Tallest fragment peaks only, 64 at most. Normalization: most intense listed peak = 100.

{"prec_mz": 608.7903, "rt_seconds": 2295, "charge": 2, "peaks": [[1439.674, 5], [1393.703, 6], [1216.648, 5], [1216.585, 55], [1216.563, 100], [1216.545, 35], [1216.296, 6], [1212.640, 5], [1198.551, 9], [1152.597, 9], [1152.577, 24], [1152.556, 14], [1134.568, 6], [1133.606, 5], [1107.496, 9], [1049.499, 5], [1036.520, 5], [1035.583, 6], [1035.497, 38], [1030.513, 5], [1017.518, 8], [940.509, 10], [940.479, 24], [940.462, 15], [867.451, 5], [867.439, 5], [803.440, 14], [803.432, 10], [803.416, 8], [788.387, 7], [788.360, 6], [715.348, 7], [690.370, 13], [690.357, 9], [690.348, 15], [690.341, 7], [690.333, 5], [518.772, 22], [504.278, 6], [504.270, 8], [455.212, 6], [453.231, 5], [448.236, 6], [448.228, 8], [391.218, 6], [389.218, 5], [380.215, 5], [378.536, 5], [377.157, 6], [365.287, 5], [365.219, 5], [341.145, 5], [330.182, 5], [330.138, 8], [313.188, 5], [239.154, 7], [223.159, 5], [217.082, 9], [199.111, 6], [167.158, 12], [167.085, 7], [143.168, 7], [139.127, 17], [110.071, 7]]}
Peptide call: M(+15.99)EHLLERSW
Confidence in the match: 0.90
Elemental formula: C53H81N15O16S | Calculated mass: 1215.5706 Da | Share of listed intensity explained: 14% | Bonds covered: 4 of 8 | Protein match: E3 ubiquitin-protein ligase synoviolin (SYVN1, Q86TM6) | Residues: 74-82 | Organism: Homo sapiens | Observed mass: 1215.566 Da | Stretches of unproven order: M1-E2, L5-E6, R7-W9
Fragment ions:
448.23: y3+
690.36: y5+
803.44: y6+
940.51: y7+
1216.59: precursor+
110.07: H immonium

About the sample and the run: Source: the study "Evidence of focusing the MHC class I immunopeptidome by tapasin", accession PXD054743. Derived from Homo sapiens. Sample conditions: strain: LCL 721.220; material: B-lymphoblast cell line; genotype: HLA-B*44:02 with tapasin; extract: MHC class I immunoaffinity purified peptides, acid eluted; fraction: 3. These are peptides measured without any protease digest. Measurements were performed with TripleTOF 5600 as the instrument.